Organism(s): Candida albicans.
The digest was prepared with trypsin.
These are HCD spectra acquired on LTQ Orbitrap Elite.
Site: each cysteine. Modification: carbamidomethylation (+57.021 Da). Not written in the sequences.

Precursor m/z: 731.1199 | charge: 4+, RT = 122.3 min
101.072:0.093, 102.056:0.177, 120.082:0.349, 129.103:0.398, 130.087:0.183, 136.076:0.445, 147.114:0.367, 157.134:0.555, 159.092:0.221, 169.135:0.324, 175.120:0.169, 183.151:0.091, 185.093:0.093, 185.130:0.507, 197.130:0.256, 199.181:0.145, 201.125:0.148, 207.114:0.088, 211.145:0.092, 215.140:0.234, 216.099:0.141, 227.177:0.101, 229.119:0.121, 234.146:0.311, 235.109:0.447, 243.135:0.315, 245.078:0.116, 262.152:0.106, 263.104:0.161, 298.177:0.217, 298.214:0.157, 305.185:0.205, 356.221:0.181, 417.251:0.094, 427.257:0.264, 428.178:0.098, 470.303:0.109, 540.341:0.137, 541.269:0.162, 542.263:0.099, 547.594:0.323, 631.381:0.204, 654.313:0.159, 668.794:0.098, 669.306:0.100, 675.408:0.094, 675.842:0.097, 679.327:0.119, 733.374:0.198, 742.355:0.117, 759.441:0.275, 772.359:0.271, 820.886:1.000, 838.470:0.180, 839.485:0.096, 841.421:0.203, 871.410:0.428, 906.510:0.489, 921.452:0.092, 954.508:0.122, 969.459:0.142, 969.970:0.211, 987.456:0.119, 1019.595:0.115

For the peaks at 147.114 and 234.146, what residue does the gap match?
The spacing comes out at 87.032. That corresponds to serine (S), residue mass 87.032.

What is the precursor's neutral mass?
Computed: 2920.450 Da. Method: (m/z − 1.00728) × 4.

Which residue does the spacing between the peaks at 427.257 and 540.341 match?
The gap equals 113.084 and corresponds to leucine or isoleucine (L/I), which has a residue mass of 113.084.

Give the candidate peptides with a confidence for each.
ALLELLDESPVTPGETRPAYDGYEASK (99%)

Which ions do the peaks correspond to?
- 147.114: y1
- 234.146: y2
- 305.185: y3
- 654.313: y6
- 679.327: y12++
- 772.359: y14++
- 820.886: y15++
- 547.594: y15+++
- 871.410: y16++
- 185.130: b2
- 298.214: b3
- 427.257: b4
- 540.341: b5
- 129.103: y1-H2O
- 130.087: y1-NH3
- 157.134: a2
- 169.135: internal PV-CO
- 185.093: internal SP
- 197.130: internal PV
- 199.181: internal LL-CO
- 201.125: internal VT
- 207.114: internal AY-CO
- 215.140: internal LE-CO
- 227.177: internal LL
- 229.119: internal LD
- 235.109: internal AY
- 243.135: internal LE
- 245.078: internal DE
- 298.177: internal PVT
- 356.221: internal LLE
- 102.056: Imm-E
- 136.076: Imm-Y

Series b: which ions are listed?
b2, b3, b4 and b5.

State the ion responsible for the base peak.
Identity of m/z 820.886: y15++ - the last 15 residues (PGETRPAYDGYEASK), charge 2+.

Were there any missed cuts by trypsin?
There are none.

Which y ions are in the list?
y1, y2, y3, y6, y12, y14, y15 and y16.